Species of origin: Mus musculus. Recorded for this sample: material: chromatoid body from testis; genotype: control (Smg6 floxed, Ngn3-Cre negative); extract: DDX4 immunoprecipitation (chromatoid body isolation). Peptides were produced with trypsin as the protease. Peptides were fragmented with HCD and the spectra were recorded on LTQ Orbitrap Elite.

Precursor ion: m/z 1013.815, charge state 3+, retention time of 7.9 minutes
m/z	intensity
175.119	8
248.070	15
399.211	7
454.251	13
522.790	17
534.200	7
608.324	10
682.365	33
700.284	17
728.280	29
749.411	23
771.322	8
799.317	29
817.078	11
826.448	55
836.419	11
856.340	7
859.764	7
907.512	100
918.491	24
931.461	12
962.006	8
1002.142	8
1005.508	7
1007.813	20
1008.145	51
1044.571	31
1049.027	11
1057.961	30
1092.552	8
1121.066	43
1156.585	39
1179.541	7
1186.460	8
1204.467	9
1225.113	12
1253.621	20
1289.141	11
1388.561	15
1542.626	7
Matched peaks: 175.119 y1 | 399.211 y3 | 682.365 y6 | 907.512 y8 | 1044.571 y9 | 522.790 y9++ | 749.411 y13++ | 826.448 y15++ | 918.491 y17++ | 962.006 y18++ | 1092.552 y21++ | 1121.066 y22++ | 1156.585 y23++ | 1225.113 y24++ | 1253.621 y25++ | 1289.141 y26++ | 931.461 y28+++ | 248.070 b2 | 534.200 b5 | 728.280 b7 | 799.317 b8 | 856.340 b9 | 1204.467 b13 | 1388.561 b15 | 1542.626 b17 | 1179.541 b24++ | 1186.460 b13-H2O | 1057.961 b22-H2O++ | 700.284 a7 | 771.322 a8 | 1007.813 precursor-H2O+++ | 1008.145 precursor-NH3+++ | 454.251 internal PPMK | 608.324 internal PGPPMK
Leading candidate: SC(+57.02)SQAGHAGSSSSPSPGPPMKHPKPSVHSR (high)
PTMs: carbamidomethylation on C2
Chemical formula: C125H199N43O42S2
Backbone bonds with an ion: 16 of 29
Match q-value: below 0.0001
Source protein: Nuclear transition protein 2 (Tnp2, P11378)
Location: 40-69
Order not fixed by the main ion series: S1-C2, S3-Q4, P14-S15, P16-G17, P18-K21, P23-K24, P25-V27, H28-S29